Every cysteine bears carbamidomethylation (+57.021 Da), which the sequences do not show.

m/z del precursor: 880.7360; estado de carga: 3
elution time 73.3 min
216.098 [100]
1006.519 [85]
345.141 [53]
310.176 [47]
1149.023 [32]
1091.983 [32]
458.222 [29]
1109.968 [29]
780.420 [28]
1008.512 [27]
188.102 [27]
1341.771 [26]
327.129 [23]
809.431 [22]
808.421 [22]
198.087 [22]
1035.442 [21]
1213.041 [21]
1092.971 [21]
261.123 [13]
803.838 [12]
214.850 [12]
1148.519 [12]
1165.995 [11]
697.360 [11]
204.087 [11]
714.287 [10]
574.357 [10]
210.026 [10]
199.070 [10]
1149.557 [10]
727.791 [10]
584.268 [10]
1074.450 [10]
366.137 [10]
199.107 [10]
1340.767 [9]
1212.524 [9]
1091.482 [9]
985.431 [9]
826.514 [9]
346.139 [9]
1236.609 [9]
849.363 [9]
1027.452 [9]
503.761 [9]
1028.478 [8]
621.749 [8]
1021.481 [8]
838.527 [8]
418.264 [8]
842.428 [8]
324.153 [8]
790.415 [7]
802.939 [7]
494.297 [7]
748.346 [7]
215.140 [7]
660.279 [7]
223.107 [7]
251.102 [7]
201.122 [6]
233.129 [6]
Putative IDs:
1. NTEILTGSWSDQTYPEGTQAIYK with a potassium ion in place of a proton (+37.956 Da) (unlocalised) (prob. 40%)
Observed mass: 2639.186 Da
Peak annotations: a2 = 188.102, b2-18 = 198.087, b2-17 = 199.070, int(LT) = 215.140, b2 = 216.098, int(YP-28) = 233.129, int(YP) = 261.123, y2 = 310.176, b3-18 = 327.129, b3 = 345.141, b4 = 458.222, y4 = 494.297, y9(2+) = 503.761, int(PEGTQA) = 584.268, y7 = 780.420, y9 = 1006.519, y18(2+) = 1035.442, y19(2+) = 1091.983, y20(2+) = 1148.519, y21(2+) = 1213.041

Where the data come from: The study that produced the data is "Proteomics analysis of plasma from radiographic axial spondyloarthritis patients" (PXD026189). This sample is of Homo sapiens origin. Sample details: material: depleted plasma; time: baseline; treatment: none (pre-treatment); clinical group: axial spondyloarthritis, responder. Digested with trypsin. MS/MS acquired on Q Exactive HF.